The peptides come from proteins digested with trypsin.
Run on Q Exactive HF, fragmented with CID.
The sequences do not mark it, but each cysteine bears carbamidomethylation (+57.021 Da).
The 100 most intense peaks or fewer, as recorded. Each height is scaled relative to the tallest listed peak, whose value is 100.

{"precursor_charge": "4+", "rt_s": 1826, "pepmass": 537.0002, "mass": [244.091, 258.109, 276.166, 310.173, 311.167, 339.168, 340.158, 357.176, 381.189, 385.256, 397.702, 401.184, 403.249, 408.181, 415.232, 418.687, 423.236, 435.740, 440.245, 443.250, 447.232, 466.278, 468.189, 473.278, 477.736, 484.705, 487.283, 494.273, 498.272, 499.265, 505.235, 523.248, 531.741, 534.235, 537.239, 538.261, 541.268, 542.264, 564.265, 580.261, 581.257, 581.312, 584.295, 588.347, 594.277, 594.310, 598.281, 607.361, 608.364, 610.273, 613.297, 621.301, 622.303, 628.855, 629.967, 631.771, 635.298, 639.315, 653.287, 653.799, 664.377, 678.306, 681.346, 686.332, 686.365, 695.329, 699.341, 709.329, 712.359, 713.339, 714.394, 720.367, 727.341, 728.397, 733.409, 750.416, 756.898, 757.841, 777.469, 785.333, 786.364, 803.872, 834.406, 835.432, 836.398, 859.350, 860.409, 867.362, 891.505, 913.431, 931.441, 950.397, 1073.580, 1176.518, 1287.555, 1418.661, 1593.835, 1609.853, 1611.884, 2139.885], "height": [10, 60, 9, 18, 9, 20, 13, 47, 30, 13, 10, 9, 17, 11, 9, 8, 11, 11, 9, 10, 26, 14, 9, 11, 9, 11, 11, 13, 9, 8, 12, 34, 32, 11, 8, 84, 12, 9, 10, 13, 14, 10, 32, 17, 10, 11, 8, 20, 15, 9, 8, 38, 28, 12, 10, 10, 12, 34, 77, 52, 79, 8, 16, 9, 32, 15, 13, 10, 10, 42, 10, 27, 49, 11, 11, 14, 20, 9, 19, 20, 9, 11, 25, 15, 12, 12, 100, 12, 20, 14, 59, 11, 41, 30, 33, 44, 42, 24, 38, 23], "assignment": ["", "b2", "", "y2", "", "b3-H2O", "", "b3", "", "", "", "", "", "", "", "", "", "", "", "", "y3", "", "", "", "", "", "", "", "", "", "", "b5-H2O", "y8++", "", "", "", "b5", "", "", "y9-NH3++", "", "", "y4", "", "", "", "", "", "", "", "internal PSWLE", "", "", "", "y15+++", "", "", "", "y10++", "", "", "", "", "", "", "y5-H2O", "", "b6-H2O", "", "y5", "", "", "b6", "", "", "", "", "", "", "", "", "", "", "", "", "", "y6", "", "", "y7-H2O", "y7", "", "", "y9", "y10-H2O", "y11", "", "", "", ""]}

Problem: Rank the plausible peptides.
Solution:
1) QEVPSWLENMAFEHHYK (0.99)

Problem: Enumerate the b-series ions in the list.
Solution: b2, b3, b5 and b6.

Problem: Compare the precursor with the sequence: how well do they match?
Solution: The theoretical m/z is 537.0019, which gives an error of -3.2 ppm.

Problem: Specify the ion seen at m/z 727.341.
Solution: m/z 727.341 corresponds to b6, i.e. the first 6 residues (QEVPSW), charge 1+.